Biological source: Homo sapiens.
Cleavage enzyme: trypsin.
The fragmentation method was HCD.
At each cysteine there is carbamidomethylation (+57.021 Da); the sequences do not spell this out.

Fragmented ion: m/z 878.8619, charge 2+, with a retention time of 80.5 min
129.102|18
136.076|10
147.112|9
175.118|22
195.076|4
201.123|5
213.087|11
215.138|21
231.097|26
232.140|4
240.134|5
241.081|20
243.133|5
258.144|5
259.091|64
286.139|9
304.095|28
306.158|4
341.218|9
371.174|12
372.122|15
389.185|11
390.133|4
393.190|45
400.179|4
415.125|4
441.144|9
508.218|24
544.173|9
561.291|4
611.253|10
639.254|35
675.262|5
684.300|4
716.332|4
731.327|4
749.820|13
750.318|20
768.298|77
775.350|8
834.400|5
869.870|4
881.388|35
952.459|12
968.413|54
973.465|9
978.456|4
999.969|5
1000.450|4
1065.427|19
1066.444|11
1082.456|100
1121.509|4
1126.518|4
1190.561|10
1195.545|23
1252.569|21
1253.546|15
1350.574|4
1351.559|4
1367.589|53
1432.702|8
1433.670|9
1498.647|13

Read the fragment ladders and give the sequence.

Precursor m/z 878.8619, charge 2+, neutral mass 1755.709 Da.

Starting from water plus a proton (19.018), the y series reads from the C-terminus:
y1 175.118: +156.100 = R
y2 306.158: +131.040 = M
y3 393.190: +87.032 = S
y4 508.218: +115.028 = D
y5 639.254: +131.036 = M
y6 768.298: +129.044 = E
y7 881.388: +113.090 = L/I
y8 968.413: +87.025 = S
y9 1082.456: +114.043 = N
y10 1195.545: +113.089 = L/I
y11 1252.569: +57.024 = G
y12 1367.589: +115.020 = perhaps D
y13 1498.647: +131.058 = M
Delta mass, final y ion to intact peptide (MH+): 258.07 = perhaps E + E

b series, reading in from the N-terminus, initial value a proton (1.007):
b2 259.091: +258.084 = perhaps E + E
b3 390.133: +131.042 = M
b 675.262: +285.129 = a gap (could be E + R, or V + W, in either order)

From these steps alone: [gap 258.084]M[gap 115.020]GLNSLEMDSMR. L stands for leucine or isoleucine, which have the same mass.

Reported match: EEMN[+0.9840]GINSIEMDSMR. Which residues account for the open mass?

The gap of 258.084 is EE, calculated 258.085.
The gap of 115.020 is N[+0.9840], calculated 115.027.
Calculated mass 1755.711 Da; observed 1755.709 Da.

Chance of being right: 99%
What each peak is: 1082.46 (y9); 768.30 (y6); 259.09 (b2); 968.41 (y8); 1367.59 (y12); 393.19 (y3); 881.39 (y7); 639.25 (y5); 304.10 (int. MN[+0.9840]G); 231.10 (a2); 508.22 (y4); 1195.55 (y10); 175.12 (y1); 1252.57 (y11); 215.14 (int. IE-28); 750.32 (y13^2+ M+1); 241.08 (b2-18); 1065.43 (y9-17); 372.12 (b3-18); 749.82 (y13^2+); 1498.65 (y13); 544.17 (b5-18); 286.14 (int. N[+0.9840]GI); 201.12 (int. SI); 243.13 (int. IE); 675.26 (b6); 306.16 (y2); 400.18 (int. N[+0.9840]GIN); 684.30 (y12^2+); 1350.57 (y12-17); 390.13 (b3)